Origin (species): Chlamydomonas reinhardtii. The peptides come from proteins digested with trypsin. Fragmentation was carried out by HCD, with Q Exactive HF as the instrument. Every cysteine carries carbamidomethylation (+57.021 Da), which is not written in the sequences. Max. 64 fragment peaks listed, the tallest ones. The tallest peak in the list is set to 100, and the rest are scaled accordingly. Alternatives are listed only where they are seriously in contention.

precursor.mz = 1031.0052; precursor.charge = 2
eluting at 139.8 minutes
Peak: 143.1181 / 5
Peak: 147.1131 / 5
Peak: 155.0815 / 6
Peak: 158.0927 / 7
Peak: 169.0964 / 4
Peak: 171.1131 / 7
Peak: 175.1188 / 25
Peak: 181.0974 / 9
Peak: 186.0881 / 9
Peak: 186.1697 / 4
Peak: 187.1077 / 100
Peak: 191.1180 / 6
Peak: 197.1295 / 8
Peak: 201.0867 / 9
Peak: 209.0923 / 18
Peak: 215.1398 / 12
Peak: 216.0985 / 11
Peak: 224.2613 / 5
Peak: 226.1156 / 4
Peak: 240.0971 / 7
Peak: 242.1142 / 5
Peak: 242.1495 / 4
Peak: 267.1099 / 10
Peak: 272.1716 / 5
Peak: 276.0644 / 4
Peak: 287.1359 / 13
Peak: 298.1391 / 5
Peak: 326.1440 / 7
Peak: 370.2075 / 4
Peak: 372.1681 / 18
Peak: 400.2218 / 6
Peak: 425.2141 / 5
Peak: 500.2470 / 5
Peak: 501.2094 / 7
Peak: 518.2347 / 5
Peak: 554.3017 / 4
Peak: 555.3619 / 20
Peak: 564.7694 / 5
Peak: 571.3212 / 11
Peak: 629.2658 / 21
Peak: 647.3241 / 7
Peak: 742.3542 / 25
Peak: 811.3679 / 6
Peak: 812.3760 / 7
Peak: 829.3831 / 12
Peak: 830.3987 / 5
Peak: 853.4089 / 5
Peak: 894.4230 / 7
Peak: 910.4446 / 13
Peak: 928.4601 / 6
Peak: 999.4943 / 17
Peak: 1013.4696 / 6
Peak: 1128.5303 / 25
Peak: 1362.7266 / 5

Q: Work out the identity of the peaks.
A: y2 = 187.1077; b10 = 1128.5303; b6 = 742.3542; b5 = 629.2658; b3 = 372.1681; b9 = 999.4943; b8-H2O = 910.4446; internal TNA = 287.1359; internal IT = 215.1398; b7 = 829.3831; internal TN = 216.0985; internal HE = 267.1099; internal NA = 186.0881; internal AE = 201.0867; internal IT-H2O = 197.1295; internal VA = 171.1131; internal NA-CO = 158.0927; b4 = 501.2094; b8 = 928.4601; internal ITNA = 400.2218; b7-H2O = 811.3679; b10(2+) = 564.7694; b9(2+) = 500.2470; internal VA-CO = 143.1181; y3-H2O = 298.1391; internal QL = 242.1495; y2-H2O = 169.0964

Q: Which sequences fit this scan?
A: AYHEQLSVAEITNAAFEPA
Estimated confidence: very strong

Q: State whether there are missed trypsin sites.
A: No missed cleavages.